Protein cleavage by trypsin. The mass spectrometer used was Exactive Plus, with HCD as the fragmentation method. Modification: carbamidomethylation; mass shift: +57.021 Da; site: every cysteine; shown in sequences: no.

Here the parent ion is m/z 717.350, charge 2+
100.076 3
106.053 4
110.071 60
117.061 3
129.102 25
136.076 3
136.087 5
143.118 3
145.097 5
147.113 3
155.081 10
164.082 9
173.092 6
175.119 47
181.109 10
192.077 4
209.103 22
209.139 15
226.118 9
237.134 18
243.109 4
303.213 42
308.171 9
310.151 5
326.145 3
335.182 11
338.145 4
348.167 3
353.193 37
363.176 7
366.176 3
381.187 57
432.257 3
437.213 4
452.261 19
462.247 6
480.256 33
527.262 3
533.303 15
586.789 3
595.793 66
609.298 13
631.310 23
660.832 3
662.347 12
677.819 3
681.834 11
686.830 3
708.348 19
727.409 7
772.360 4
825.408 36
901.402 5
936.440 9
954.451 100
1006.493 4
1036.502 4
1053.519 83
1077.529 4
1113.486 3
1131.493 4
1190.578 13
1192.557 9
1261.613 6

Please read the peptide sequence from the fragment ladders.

From precursor m/z 717.350 and charge 2+, the neutral mass comes to 1432.685 Da.

Reading the y ions from the C-terminus, with water plus a proton (19.018) as the start:
y1 175.119: +156.101 = R
y2 303.213: +128.094 = K
y3 432.257: +129.044 = E
y4 533.303: +101.046 = T
y5 662.347: +129.044 = E
y6 825.408: +163.061 = Y
y7 954.451: +129.043 = E
y8 1053.519: +99.068 = V
y9 1190.578: +137.059 = H
y10 1261.613: +71.035 = A
Intact peptide (MH+) less the final y ion: 172.08 = tentatively A + T, order unknown

b series (read from the N-terminus; start 1.007, a proton):
b2 173.092: +172.085 = tentatively A + T, order unknown
b4 381.187: +208.095 = tentatively A + H, order unknown
b5 480.256: +99.069 = V
b6 609.298: +129.042 = E
b7 772.360: +163.062 = Y
b8 901.402: +129.042 = E
b10 1131.493: +230.091 = tentatively E + T, or M + V, order unknown
From the last b ion to the whole peptide (MH+ - H2O): 284.19 = tentatively K + R, order unknown

That gives (172.085 Da)AHVEYETEKR; these steps do not settle the rest.

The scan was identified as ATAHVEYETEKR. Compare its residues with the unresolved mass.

AT accounts for the 172.085 gap (calc. 172.085).
The peptide's calculated mass is 1432.695 Da.

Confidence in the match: 0.90
Peak identities: immonium H at 110.07; immonium Y at 136.08; a2 at 145.10; b2-H2O at 155.08; b2 at 173.09; y1 at 175.12; internal-AH-CO at 181.11; internal-AH at 209.10; internal-HV-CO at 209.14; b3-H2O at 226.12; internal-HV at 237.13; y2 at 303.21; internal-AHV at 308.17; internal-TAH at 310.15; internal-HVE-H2O at 348.17; a4 at 353.19; b4-H2O at 363.18; internal-HVE at 366.18; b4 at 381.19; y3 at 432.26; internal-AHVE at 437.21; a5 at 452.26; b5-H2O at 462.25; b5 at 480.26; y8++ at 527.26; y4 at 533.30; y9-H2O++ at 586.79; y9++ at 595.79; b6 at 609.30; y10++ at 631.31; y5 at 662.35; y11++ at 681.83; precursor-H2O++ at 708.35; b7 at 772.36; y6 at 825.41; b8 at 901.40; y7-H2O at 936.44; y7 at 954.45; y8-NH3 at 1036.50; y8 at 1053.52; b10-H2O at 1113.49; b10 at 1131.49; y9 at 1190.58; y10 at 1261.61